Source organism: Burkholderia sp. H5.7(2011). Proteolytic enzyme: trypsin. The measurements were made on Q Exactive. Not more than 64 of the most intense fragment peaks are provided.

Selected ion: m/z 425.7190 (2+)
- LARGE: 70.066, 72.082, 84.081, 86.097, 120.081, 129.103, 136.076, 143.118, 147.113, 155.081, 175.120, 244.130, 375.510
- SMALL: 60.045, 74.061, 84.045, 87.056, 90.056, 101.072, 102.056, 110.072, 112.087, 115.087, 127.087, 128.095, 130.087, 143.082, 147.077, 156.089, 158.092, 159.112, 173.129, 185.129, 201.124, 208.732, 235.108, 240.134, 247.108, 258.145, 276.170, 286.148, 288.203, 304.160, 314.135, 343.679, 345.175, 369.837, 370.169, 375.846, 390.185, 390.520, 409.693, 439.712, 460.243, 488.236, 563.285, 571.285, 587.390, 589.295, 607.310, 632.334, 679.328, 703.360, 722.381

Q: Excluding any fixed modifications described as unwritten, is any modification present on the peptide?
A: None to report.

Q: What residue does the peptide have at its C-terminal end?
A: That is alanine (A).

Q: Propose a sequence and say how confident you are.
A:
1. FKETTPGA, probability 99%

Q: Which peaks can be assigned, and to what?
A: 70.066: immonium P | 74.061: immonium T | 84.045: immonium E-H2O | 84.081: immonium K-NH3 | 90.056: y1+ | 102.056: immonium E | 120.081: immonium F | 147.077: y2+ | 244.130: y3+ | 276.170: b2+ | 304.160: b5++ | 343.679: b6-H2O++ | 345.175: y4+ | 460.243: internal KETT | 589.295: b5-H2O+ | 607.310: b5+ | 703.360: y7+

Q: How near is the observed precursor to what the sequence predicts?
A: Taking 425.7189 as the calculated m/z, the error equals +0.3 ppm.

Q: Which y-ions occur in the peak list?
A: y1, y2, y3, y4 and y7.

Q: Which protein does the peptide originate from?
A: Acetyl-coenzyme A carboxylase carboxyl transferase subunit alpha (accA, A0A0J5WQG3, Burkholderia cepacia), residues 316 to 323 (other genes whose proteins hold it: 1).

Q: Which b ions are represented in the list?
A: b2 and b5.